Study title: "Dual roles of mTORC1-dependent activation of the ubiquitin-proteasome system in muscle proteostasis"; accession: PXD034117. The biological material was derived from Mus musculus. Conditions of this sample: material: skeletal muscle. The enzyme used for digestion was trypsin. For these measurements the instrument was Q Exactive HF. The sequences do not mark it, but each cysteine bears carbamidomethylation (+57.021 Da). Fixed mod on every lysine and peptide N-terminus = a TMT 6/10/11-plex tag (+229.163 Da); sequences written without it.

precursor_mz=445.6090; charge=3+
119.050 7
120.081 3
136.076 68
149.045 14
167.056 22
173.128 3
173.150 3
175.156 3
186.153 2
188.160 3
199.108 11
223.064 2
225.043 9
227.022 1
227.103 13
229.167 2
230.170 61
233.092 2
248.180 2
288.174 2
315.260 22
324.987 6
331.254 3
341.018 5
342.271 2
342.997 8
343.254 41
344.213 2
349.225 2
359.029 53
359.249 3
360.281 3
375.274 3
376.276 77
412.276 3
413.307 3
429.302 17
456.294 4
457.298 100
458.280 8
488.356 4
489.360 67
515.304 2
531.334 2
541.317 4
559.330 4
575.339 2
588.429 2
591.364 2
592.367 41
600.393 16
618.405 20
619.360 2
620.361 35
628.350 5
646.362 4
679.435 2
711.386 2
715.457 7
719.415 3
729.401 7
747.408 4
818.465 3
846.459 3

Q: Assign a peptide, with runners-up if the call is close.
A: INYPEIK
Match probability: 0.99

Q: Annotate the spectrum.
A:
376.276 y1
489.360 y2
618.405 y3
715.457 y4
343.254 b1
457.298 b2
620.361 b3
846.459 b5
359.249 y1-NH3
600.393 y3-H2O
349.225 y4-H2O(2+)
315.260 a1
429.302 a2
592.367 a3
818.465 a5
199.108 int. PE-CO
227.103 int. PE
136.076 imm. Y
230.170 cleaved tag

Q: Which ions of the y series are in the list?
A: y1, y2, y3 and y4.

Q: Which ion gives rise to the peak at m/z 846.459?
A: The signal at m/z 846.459 corresponds to b5, namely the first 5 residues (INYPE), charge 1+.

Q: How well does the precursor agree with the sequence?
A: We calculate m/z 445.6077, so the error is +3.0 ppm.